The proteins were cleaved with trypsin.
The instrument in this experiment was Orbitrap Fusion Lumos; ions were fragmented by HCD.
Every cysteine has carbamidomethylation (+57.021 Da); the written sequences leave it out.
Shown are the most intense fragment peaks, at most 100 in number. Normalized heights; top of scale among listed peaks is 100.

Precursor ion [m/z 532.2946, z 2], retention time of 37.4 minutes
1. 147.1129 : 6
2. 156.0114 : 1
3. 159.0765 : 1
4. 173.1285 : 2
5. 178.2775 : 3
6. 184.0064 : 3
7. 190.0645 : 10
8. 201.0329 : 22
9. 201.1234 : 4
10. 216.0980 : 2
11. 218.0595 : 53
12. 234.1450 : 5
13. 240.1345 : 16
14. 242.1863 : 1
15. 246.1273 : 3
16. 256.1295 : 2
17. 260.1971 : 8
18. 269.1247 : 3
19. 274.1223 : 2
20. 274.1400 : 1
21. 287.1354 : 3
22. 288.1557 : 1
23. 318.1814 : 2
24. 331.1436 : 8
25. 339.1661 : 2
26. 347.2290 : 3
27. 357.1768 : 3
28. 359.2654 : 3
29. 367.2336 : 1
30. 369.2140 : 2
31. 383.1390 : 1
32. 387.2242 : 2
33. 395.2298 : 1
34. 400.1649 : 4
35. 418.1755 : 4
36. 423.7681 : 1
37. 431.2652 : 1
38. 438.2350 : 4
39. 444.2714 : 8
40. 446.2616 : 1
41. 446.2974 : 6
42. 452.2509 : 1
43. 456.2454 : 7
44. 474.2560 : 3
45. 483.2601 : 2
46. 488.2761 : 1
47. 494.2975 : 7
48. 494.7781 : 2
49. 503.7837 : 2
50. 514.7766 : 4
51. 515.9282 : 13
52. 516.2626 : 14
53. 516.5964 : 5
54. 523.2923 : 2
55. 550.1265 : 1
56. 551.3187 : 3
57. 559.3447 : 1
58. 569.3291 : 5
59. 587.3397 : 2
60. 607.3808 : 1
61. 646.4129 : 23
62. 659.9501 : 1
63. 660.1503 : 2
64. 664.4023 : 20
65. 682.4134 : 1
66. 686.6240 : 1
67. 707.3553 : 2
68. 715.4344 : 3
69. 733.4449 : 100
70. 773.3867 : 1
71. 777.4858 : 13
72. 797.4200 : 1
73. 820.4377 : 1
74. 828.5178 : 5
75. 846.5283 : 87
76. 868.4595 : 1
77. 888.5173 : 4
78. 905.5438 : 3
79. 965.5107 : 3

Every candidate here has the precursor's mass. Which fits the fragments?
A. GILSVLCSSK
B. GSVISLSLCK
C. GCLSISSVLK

Result: C, GCLSISSVLK. Compare the matched b and y ions: 3 for A, 2 for B and 12 for C.

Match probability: 0.99
Peak identities:
m/z 147.1129: y1
m/z 173.1285: LS-CO internal
m/z 190.0645: a2
m/z 201.1234: LS internal
m/z 218.0595: b2
m/z 242.1863: y2-H2O
m/z 246.1273: CL-CO internal
m/z 256.1295: SSV-H2O internal
m/z 260.1971: y2
m/z 274.1223: CL internal
m/z 274.1400: SSV internal
m/z 288.1557: SIS internal
m/z 331.1436: b3
m/z 359.2654: y3
m/z 387.2242: ISSV internal
m/z 400.1649: b4-H2O
m/z 418.1755: b4
m/z 423.7681: y8²⁺
m/z 446.2974: y4
m/z 494.7781: y9-H2O²⁺
m/z 503.7837: y9²⁺
m/z 523.2923: prec-H2O²⁺
m/z 646.4129: y6
m/z 715.4344: y7-H2O
m/z 733.4449: y7
m/z 828.5178: y8-H2O
m/z 846.5283: y8
Probably co-isolated: ASQLGIFISK (2+), giving b2 159.0765, y2 234.1450, b3 287.1354, y3 347.2290, y4 494.2975, y5 607.3808, y6 664.4023, y7 777.4858, y8 905.5438